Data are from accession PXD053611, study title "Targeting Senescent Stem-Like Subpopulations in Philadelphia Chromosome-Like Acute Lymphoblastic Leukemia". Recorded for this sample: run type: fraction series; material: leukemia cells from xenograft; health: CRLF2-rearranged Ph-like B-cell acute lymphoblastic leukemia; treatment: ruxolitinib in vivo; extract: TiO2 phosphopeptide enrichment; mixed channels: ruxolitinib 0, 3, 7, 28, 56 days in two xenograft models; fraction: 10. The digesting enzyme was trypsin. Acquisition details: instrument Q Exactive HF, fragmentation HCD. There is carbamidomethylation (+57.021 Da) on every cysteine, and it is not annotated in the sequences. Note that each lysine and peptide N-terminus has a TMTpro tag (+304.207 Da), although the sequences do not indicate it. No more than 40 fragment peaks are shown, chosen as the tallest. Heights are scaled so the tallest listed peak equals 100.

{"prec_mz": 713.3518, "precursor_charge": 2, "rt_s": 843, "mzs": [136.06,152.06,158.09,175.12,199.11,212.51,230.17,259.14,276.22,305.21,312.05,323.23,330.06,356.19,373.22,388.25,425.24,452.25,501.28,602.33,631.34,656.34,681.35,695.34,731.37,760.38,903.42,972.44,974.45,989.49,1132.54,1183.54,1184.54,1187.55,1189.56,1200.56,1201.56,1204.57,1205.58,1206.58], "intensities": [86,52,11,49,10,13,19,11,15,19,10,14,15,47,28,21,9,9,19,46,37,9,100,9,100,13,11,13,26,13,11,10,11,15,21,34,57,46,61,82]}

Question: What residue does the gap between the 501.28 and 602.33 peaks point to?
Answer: The gap comes to 101.05. The residue that fits is threonine (T), residue mass 101.05.

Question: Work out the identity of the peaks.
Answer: 175.12 -> y1 +R, 373.22 -> y3 +PT, 501.28 -> y4 +Q, 602.33 -> y5 +T, 731.37 -> y6 +E, 903.42 -> y8 +GD, 974.45 -> y9 +A, 452.25 -> b1 +M[+15.9949], 695.34 -> b4 +AGD, 158.09 -> y1-NH3, 259.14 -> y2-NH3, 356.19 -> y3-NH3, 631.34 -> b4-CH4SO, 760.38 -> b5-CH4SO, 989.49 -> b7-CH4SO, 1132.54 -> b8-H2O, 681.35 -> p-CH4SO 2+, 305.21 -> tag ion

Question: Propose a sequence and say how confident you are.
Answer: M[+15.9949]AGDETQPTR, probability 0.99